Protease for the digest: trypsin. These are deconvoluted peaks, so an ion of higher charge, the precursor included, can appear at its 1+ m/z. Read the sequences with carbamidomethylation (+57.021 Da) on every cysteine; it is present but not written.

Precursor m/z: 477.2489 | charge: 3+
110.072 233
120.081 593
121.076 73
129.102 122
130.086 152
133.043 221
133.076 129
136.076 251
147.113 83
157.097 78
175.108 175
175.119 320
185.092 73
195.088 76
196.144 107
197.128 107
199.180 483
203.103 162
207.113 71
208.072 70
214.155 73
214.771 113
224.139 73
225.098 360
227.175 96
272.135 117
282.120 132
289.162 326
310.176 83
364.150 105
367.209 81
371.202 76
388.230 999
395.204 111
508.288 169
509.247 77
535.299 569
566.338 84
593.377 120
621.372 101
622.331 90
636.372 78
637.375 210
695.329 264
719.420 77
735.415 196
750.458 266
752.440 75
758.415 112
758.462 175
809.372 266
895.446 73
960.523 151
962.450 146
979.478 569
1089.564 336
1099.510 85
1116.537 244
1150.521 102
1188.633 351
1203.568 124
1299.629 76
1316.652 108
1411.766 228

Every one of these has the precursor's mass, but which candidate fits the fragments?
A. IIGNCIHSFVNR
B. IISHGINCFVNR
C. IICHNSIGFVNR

B
For the b and y ions, the match counts are 9 for A, 15 for B and 8 for C.

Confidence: firm, 99%
Identified fragments:
Imm-H	110.072
Imm-F	120.081
Imm-C(cam)	133.043
y1	175.119
int(HG)	195.088
a2	199.180
int(SH)	225.098
b2	227.175
y2-NH3	272.135
int(SHG)	282.120
y2	289.162
y3-NH3	371.202
y3	388.230
int(ISHG)	395.204
b5	508.288
y4	535.299
a6	593.377
b6	621.372
y5	695.329
b7	735.415
y6	809.372
b8	895.446
y8-NH3	962.450
y8	979.478
y9-NH3	1099.510
y9	1116.537
y10	1203.568
y11-NH3	1299.629
y11	1316.652